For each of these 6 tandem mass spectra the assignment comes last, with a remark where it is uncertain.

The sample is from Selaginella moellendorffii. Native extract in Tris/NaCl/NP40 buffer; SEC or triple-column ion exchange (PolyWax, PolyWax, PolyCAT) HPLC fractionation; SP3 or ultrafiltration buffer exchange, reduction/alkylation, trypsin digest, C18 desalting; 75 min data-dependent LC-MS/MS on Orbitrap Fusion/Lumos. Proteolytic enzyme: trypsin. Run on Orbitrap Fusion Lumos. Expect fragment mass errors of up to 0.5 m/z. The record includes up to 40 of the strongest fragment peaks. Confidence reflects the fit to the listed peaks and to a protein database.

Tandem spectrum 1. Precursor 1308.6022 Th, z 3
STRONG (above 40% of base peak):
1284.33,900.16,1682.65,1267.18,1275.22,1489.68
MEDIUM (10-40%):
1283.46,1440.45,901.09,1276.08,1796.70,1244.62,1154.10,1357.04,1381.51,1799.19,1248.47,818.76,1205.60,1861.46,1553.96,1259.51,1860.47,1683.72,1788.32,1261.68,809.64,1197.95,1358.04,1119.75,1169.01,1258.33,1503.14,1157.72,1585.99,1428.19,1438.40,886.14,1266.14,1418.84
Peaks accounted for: {"1259.51": "y11", "1440.45": "y25++", "818.76": "b14++", "1248.47": "b22++", "1284.33": "b23++ +A", "1489.68": "b27++", "1553.96": "b28++ +E", "1682.65": "b30++ +EQ", "1796.70": "b32++ +PM", "1197.95": "b32+++", "1860.47": "b33++ +Q", "1283.46": "b34+++ +Q", "1275.22": "b23-H2O++"}
Candidate peptides:
#1 KISGDDVSELHYQ(deam)YYPPESQASAPDVVEEQPMQQG with an M+1 precursor [unlikely, 20%]
#2 KISGDDVSELHYQYYPPESQ(deam)ASAPDVVEEQPMQQG with an M+1 precursor [unlikely, 20%]
#3 KISGDDVSELHYQYYPPESQASAPDVVEEQPMQQG with an M+2 precursor [unlikely, 15%]
The extra dalton could be deamidation or an isotope peak.

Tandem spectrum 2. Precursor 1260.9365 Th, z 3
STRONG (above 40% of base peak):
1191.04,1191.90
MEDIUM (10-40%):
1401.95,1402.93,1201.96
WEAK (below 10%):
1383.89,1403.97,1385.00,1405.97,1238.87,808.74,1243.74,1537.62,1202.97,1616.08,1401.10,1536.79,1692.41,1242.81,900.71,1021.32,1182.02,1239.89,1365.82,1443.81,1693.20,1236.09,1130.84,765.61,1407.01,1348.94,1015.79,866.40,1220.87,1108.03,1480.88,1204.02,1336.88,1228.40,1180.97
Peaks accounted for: {"900.71": "y8", "1015.79": "y9 +D", "1130.84": "y10 +D", "1201.96": "y11 +A", "1348.94": "y12 +F", "1405.97": "y13 +G", "1616.08": "y15 +PL", "808.74": "y15++", "1021.32": "y18++ +YFD", "1191.04": "y22++", "1238.87": "b13", "1401.95": "b14 +Y", "1220.87": "b13-H2O", "1383.89": "b14-H2O or b27++", "1202.97": "y11 isotope", "1239.89": "b13 isotope", "1402.93": "b14 isotope", "1407.01": "y13 isotope"}
Candidate peptides:
#1 IN(deam)GLPDVGEGGDLYPGGQYFDPLGFADDPETLAELK [unlikely, 35%]
#2 INGLPDVGEGGDLYPGGQ(deam)YFDPLGFADDPETLAELK [unlikely, 30%]
#3 INGLPDVGEGGDLYPGGQYFDPLGFADDPETLAELK with an M+1 precursor [unlikely, 5%]

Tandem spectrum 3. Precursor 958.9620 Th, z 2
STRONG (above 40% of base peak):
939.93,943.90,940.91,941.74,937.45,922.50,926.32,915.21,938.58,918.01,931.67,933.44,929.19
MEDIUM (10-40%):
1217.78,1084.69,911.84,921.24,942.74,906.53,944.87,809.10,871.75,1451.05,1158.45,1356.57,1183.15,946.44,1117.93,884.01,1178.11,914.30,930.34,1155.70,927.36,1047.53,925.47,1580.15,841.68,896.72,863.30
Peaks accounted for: no ion series assigned
Candidate peptides: no peptide assigned

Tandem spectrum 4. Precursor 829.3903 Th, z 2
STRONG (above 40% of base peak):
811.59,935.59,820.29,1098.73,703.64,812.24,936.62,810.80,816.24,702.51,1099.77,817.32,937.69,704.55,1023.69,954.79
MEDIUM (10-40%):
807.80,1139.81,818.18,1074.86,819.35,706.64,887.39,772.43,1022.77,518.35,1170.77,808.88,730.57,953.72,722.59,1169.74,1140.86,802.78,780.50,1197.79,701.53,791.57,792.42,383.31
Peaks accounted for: {"518.35": "y4", "791.57": "y7 +SDA", "935.59": "y9 +GS", "1098.73": "y10 +Y", "1197.79": "y11 +V", "701.53": "y13++ +GF", "722.59": "b7", "953.72": "b10 +GSS", "1139.81": "b12 +DA", "820.29": "p-H2O++", "936.62": "y9 isotope", "1099.77": "y10 isotope", "1140.86": "b12 isotope"}
Candidate peptides:
#1 VVGGFVYGSSDAPDMR with an M+1 precursor [likely, 80%]

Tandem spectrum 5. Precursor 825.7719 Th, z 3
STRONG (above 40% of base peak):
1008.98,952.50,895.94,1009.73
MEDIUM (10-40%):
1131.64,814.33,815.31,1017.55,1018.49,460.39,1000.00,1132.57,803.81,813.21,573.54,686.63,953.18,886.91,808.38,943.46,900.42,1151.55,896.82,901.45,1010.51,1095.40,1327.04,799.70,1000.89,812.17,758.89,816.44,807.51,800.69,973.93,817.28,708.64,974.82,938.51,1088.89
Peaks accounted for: {"460.39": "y4", "573.54": "y5 +L", "686.63": "y6 +L", "799.70": "y7 +L", "814.33": "y15++", "803.81": "b15++", "895.94": "b17++ +AL", "1008.98": "b19++ +LL", "1151.55": "b22++ +N(deam)GL"}
Candidate peptides:
#1 HAGGPWELGLTETQQALLLN(deam)GLR [likely, 70%]

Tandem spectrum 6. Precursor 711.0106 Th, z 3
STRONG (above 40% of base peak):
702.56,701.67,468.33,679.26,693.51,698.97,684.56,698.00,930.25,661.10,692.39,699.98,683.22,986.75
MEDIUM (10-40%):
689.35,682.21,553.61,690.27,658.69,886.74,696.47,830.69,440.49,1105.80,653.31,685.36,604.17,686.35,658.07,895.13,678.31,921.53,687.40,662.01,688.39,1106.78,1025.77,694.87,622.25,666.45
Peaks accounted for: {"921.53": "y8", "553.61": "y10++ +PS", "661.10": "y12++ +SK", "830.69": "y15++ +SHD", "930.25": "y17++ +AQ", "986.75": "y18++ +L", "658.07": "y18+++", "678.31": "b7-NH3"}
Candidate peptides:
#1 SALAQSHDSKPSPTSWSSEK with an M+1 precursor [possible, 55%]